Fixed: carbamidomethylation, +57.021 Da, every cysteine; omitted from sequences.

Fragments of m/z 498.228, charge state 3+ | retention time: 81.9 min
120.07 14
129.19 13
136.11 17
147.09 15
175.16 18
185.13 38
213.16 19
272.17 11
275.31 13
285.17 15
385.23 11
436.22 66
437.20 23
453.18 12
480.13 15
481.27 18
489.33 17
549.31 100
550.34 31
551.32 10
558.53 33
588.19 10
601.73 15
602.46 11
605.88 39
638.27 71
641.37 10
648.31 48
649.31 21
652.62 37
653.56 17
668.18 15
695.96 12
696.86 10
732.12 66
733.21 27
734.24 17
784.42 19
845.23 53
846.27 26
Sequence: HM(+15.99)CDGDIVIFNR
Conf.: firm, 99%
Share of listed intensity explained: 51%; Cleavages seen: 6 of 11; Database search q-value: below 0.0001; Protein: DNA-directed RNA polymerase II subunit RPB1 (Polr2a, P08775)
Fragment annotation: imm F at 120.07; y1 at 175.16; y2-NH3 at 272.17; y4²⁺ at 275.31; b2 at 285.17; y3 at 436.22; y3 M+1 at 437.20; y4 at 549.31; y4 M+1 at 550.34; y5 at 648.31; y5 M+1 at 649.31; b6 at 732.12; b6 M+1 at 733.21; b7 at 845.23; b7 M+1 at 846.27

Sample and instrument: In terms of species, the sample is from Mus musculus. The proteins were cleaved with trypsin. Fragmentation = HCD. The fragment scans are low resolution (about ±0.5 m/z).